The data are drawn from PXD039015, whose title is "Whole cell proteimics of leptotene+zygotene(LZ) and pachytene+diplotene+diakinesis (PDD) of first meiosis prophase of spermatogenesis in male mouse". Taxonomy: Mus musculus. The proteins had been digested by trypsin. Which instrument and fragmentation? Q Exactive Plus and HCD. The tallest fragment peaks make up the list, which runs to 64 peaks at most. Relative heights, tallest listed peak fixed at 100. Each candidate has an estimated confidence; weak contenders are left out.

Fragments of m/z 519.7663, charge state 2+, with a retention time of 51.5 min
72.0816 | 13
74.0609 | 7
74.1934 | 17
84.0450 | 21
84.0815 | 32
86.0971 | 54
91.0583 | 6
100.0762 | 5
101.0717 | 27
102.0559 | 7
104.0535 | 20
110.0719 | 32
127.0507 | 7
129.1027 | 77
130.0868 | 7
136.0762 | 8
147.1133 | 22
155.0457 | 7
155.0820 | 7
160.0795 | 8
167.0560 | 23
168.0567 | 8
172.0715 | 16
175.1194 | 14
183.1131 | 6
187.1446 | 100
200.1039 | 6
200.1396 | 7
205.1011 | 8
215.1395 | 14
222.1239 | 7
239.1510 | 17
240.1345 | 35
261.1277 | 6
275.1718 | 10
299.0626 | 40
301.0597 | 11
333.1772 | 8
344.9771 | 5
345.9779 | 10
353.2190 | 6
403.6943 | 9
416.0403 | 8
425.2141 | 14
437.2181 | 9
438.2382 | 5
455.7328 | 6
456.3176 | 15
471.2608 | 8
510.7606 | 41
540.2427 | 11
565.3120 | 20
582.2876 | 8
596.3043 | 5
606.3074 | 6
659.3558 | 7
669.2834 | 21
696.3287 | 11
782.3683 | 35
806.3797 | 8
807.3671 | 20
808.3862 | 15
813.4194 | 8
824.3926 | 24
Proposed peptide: TIQNSGYGAK (confident, 99%)
Mass error: +3.7 ppm
Explained intensity: 49%
Bond coverage: 6 of 9
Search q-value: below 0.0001
Protein match: E3 ubiquitin-protein ligase MYCBP2 (Mycbp2, Q7TPH6)
Organism: Mus musculus
Order taken from the database: T1-I2, S5-G6, G8-A9
Explained peaks:
147.1133	y1
275.1718	y3
438.2382	y4
582.2876	y6
696.3287	y7
824.3926	y8
215.1395	b2
129.1027	y1-H2O
130.0868	y1-NH3
200.1396	y2-H2O
806.3797	y8-H2O
807.3671	y8-NH3
403.6943	y8-H2O^2
74.0609	a1
187.1446	a2
510.7606	parent-H2O^2
84.0450	immonium Q-NH3
84.0815	immonium K-NH3
86.0971	immonium L/I
101.0717	immonium Q
136.0762	immonium Y